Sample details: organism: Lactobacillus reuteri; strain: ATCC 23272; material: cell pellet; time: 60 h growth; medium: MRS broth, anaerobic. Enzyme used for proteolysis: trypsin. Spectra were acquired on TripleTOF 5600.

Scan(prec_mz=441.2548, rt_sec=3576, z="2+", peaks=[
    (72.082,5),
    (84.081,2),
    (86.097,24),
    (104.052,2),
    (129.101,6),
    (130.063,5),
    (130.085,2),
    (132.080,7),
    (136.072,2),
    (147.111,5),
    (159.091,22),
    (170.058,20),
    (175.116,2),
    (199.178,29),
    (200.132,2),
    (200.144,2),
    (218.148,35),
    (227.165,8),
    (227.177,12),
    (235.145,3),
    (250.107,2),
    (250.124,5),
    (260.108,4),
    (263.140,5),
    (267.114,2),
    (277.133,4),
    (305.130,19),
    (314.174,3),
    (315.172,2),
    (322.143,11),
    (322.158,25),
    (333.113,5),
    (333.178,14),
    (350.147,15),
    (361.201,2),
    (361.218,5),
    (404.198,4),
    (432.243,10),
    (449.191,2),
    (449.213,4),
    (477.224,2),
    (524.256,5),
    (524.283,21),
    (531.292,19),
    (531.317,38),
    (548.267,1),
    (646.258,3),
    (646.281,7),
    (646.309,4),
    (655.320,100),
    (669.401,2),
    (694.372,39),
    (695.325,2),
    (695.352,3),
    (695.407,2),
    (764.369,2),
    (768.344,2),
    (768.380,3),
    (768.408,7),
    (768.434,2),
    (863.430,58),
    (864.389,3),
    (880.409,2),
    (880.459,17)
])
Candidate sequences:
1) LIMYSVR (prob. 98%)
Modified residues: none; Molecular formula: C40H68N10O10S; Monoisotopic mass: 880.4841 Da; Mass error: +12.5 ppm; Bonds covered: 5 of 6; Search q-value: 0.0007; Neutral mass: 880.495 Da; Residues whose order the peaks leave open: S5-V6
Marked peaks: y_1+ +R (175.116) | y_3+ +SV (361.218) | y_4+ +Y (524.283) | y_5+ +M (655.320) | y_6+ +I (768.408) | b_2+ +LI (227.177) | a_2+ (199.178) | precursor-H2O++ (432.243) | Imm-V (72.082) | Imm-L/I (86.097) | Imm-M (104.052)